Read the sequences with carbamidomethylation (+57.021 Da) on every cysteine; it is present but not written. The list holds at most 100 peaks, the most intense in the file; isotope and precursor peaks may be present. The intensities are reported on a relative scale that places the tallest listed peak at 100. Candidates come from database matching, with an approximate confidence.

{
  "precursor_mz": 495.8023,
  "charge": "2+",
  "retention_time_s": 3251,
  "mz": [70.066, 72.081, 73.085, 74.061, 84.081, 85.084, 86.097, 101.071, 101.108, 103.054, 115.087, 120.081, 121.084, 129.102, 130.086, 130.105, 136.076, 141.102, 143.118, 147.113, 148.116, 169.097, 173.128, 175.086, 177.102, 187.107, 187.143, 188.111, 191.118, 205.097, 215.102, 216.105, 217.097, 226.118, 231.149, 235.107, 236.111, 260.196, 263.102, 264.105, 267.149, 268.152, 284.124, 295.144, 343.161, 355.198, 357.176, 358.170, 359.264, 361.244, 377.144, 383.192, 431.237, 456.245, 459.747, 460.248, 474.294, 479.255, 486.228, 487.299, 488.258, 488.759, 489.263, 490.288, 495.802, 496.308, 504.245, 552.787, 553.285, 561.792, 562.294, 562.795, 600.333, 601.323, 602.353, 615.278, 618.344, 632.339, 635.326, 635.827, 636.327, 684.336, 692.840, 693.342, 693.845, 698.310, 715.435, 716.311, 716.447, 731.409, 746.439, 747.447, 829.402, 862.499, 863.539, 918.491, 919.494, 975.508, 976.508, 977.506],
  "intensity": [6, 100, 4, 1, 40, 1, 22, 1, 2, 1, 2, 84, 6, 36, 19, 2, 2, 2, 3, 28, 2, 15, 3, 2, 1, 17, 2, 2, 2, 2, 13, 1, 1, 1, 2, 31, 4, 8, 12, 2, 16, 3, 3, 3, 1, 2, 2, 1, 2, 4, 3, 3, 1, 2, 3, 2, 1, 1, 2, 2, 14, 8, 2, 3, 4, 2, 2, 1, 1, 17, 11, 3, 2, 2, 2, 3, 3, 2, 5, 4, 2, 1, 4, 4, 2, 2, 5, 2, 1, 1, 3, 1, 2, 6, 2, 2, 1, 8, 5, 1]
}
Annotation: [(72.08, "Imm-V"), (73.09, "Imm-V+i"), (84.08, "Imm-K-NH3"), (85.08, "Imm-K-NH3+i"), (86.10, "Imm-L/I"), (101.07, "Imm-Q"), (101.11, "a1"), (120.08, "Imm-F"), (121.08, "Imm-F+i"), (129.10, "y1-H2O"), (130.09, "y1-NH3"), (130.11, "y1-H2O+i"), (147.11, "y1"), (148.12, "y1+i"), (260.20, "y2"), (343.16, "internal QDV"), (357.18, "internal LQD"), (359.26, "y3"), (456.25, "internal LQDV"), (474.29, "y4"), (495.80, "parent(2+)"), (496.31, "parent(2+)+i"), (504.25, "internal FLQD"), (602.35, "y5"), (632.34, "b5"), (715.44, "y6"), (731.41, "b6"), (862.50, "y7")]
Likeliest peptide: KFLQDVLK, 0.99
Monoisotopic mass: 989.5910 Da
Error: -0.9 ppm
Intensity explained: 56%
Cleavages seen: 7 of 7
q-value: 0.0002
Protein match: Fibronectin type III domain protein (PBR_2610, D8DYW5)
Protein positions: 936-943
Taxon: Segatella baroniae
Precursor neutral mass: 989.590 Da
Likely interfering peptide: VDFFGGDKQETIK/3 at m/z 495.25, with b2 215.10, y3 361.24, y4 490.29, y5 618.34, y6 746.44, y8 918.49, y9 975.51

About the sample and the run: The sample was obtained from Segatella baroniae B14. Protein extraction, SDS-PAGE, in-gel tryptic digest, STAGE tips; nano-LC (C18, 110 min gradient) on Q Exactive HF-X, label-free quantification with MaxQuant. Recorded for this sample: strain: B14; material: cells; medium: M2-B. The proteins were cleaved with trypsin. Fragmented using HCD.